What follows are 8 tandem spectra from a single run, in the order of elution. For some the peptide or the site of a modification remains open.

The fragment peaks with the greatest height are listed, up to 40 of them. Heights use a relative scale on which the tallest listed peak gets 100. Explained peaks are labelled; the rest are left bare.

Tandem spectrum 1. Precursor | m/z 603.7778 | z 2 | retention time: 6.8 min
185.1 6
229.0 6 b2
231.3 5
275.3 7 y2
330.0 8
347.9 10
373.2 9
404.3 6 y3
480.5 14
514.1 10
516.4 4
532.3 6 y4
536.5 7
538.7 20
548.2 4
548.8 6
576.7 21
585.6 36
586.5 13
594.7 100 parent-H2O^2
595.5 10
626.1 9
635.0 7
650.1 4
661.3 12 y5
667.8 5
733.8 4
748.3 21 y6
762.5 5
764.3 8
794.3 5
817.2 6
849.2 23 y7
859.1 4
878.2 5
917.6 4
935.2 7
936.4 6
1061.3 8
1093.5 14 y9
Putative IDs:
1) IDETSEQEQK - 0.99
Mods: none; Chemical formula: C48H79N13O23; Bonds covered: 8 of 9; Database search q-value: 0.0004

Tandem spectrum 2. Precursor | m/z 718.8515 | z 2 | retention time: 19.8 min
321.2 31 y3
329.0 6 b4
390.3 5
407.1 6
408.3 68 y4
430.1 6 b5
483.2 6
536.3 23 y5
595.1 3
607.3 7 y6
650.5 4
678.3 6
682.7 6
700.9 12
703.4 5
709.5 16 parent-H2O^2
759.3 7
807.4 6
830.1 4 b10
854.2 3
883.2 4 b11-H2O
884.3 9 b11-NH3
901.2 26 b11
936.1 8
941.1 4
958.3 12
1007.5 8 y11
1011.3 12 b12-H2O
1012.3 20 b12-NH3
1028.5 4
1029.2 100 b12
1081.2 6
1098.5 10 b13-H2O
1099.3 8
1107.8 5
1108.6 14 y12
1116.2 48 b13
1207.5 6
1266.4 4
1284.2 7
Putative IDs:
1) GPSSTGASGQAKSSSK - 0.90
Mods: none; Chemical formula: C56H97N19O25; Bonds covered: 6 of 15; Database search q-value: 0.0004

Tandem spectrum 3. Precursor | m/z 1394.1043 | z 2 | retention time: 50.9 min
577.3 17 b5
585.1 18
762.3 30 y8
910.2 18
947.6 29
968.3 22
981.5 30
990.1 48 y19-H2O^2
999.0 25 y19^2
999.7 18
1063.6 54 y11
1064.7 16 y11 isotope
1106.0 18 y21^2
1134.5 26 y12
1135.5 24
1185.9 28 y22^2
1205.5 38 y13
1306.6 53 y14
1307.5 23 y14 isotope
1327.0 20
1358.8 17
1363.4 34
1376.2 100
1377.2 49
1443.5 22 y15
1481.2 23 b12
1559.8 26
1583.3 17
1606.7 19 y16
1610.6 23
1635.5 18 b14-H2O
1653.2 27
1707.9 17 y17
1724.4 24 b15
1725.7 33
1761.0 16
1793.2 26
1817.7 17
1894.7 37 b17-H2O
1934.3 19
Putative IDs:
1) [Gln->pyro-Glu]-QGTFC[Carbamidomethyl]VDC[Carbamidomethyl]ETYHTAASTLGSQGQTGK - 0.90
Mods: cyclisation to pyroglutamate on the N-terminus, carbamidomethylation on C5 and carbamidomethylation on C8; Chemical formula: C115H175N33O44S2; Bonds covered: 11 of 25; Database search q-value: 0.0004

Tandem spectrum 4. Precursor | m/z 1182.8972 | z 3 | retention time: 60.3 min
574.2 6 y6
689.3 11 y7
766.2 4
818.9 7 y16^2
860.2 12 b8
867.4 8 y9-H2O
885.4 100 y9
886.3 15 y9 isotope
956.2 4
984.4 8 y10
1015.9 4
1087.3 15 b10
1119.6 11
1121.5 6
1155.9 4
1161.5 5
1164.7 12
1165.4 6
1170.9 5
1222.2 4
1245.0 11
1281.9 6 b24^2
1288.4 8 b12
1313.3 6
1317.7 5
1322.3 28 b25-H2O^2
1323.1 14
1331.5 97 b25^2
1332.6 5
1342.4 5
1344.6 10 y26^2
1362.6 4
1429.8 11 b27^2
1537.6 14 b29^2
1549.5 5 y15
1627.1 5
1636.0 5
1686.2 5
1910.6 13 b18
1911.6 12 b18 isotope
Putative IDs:
1) [Acetyl]-MDSAGQDINLNSPNKGLLSDSM[Oxidation]TDVPVDTGVAAR - 0.90
Mods: acetylation on the N-terminus and oxidation on M22; Chemical formula: C145H240N42O57S2; Bonds covered: 10 of 33; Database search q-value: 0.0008

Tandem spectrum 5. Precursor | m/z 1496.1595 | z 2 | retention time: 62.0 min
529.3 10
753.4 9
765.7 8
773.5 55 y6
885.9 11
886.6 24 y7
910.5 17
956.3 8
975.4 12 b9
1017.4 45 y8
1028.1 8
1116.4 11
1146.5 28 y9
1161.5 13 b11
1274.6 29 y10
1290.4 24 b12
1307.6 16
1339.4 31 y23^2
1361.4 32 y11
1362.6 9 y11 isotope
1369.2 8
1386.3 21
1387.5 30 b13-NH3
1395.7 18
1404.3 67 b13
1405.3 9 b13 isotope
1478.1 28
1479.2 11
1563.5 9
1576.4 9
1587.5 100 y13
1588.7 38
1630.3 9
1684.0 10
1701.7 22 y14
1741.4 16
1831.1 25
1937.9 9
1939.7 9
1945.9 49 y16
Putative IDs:
1) SLLC[Carbamidomethyl]GEDEAADENPESQEMLEEQLVR - 0.99
Mods: carbamidomethylation on C4; Chemical formula: C121H195N33O51S2; Bonds covered: 12 of 25; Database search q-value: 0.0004

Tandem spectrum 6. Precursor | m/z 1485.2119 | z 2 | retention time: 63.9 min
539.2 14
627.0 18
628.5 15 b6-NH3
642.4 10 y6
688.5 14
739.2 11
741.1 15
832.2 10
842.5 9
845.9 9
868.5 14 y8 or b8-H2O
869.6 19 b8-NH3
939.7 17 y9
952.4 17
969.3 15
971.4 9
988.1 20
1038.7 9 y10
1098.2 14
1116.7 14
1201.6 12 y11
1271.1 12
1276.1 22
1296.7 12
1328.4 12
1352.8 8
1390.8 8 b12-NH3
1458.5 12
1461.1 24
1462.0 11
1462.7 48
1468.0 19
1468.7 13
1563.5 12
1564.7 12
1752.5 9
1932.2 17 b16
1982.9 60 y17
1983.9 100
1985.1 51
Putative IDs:
1) ETTQNALQTPC[Carbamidomethyl]YTPYYVAPEVLGPEK - 0.90
Mods: carbamidomethylation on C11; Chemical formula: C133H201N31O44S; Bonds covered: 5 of 25; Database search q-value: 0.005

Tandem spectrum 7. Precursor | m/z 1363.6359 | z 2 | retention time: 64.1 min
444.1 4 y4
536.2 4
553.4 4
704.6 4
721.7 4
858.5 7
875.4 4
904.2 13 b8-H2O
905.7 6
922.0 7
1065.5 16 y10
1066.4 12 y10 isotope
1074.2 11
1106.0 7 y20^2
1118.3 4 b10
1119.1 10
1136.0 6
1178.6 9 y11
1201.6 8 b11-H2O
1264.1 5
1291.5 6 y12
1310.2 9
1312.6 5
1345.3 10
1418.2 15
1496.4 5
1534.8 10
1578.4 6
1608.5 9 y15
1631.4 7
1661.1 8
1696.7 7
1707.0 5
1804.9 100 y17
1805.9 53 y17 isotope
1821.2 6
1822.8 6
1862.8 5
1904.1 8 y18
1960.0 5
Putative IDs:
1) AESIDC[Carbamidomethyl]M[Oxidation]VPVTESLLC[Carbamidomethyl]TGSTDGVIR - 0.90
Mods: carbamidomethylation on C6, oxidation on M7 and carbamidomethylation on C16; Chemical formula: C111H188N30O43S3; Bonds covered: 8 of 24; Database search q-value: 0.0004

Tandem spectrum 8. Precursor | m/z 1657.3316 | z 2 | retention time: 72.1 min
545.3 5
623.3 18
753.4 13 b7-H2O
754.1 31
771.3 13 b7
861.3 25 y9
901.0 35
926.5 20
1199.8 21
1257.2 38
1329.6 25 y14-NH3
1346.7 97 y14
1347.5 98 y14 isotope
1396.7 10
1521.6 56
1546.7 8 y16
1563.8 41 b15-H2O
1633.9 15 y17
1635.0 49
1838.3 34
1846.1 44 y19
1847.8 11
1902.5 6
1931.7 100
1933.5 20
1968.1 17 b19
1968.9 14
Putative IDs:
1) C[Carbamidomethyl]GQQLAIEAPVDADLVSTVPESATPAALAYAGK - 0.60

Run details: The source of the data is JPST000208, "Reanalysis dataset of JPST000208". The sample analysed here came from Homo sapiens. The digesting enzyme was trypsin. Which instrument? LTQ Orbitrap Velos. Low-resolution MS/MS; allow 0.5 m/z on fragment masses.